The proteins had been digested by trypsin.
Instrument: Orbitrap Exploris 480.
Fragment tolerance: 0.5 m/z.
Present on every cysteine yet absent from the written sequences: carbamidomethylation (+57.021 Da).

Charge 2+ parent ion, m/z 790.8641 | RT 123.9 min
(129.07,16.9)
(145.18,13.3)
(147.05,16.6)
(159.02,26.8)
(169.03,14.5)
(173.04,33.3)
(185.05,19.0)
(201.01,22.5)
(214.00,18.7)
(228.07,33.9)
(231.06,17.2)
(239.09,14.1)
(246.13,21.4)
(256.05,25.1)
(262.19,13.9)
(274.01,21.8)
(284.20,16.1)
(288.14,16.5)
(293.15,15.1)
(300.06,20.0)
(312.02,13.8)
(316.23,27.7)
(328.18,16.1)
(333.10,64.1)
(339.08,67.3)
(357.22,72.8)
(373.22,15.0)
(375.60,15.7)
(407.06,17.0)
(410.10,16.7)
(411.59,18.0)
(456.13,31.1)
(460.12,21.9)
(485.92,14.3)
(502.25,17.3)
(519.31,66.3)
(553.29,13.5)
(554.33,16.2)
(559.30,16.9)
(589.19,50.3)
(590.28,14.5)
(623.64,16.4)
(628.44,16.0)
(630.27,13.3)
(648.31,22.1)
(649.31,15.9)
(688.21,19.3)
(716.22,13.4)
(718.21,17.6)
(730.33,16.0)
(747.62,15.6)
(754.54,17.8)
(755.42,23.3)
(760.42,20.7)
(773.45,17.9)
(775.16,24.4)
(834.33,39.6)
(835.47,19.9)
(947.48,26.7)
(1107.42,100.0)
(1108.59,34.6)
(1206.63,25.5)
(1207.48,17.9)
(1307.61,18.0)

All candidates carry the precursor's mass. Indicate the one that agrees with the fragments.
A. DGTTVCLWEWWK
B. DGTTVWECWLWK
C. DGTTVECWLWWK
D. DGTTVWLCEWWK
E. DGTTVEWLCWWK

Candidate A: DGTTVCLWEWWK.

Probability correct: 0.99
Identified fragments:
  129.07 y1-H2O+
  145.18 a2+
  147.05 y1+
  159.02 immonium W
  173.04 b2+
  246.13 a3+
  256.05 b3-H2O+
  274.01 b3+
  316.23 y2-NH3+
  333.10 y2+
  357.22 b4-H2O+
  456.13 b5-H2O+
  502.25 y3-NH3+
  519.31 y3+
  554.33 y7++
  630.27 y4-H2O+
  648.31 y4+
  834.33 y5+
  835.47 y5+ 13C
  947.48 y6+
  1107.42 y7+
  1108.59 y7+ 13C
  1206.63 y8+
  1207.48 y8+ 13C
  1307.61 y9+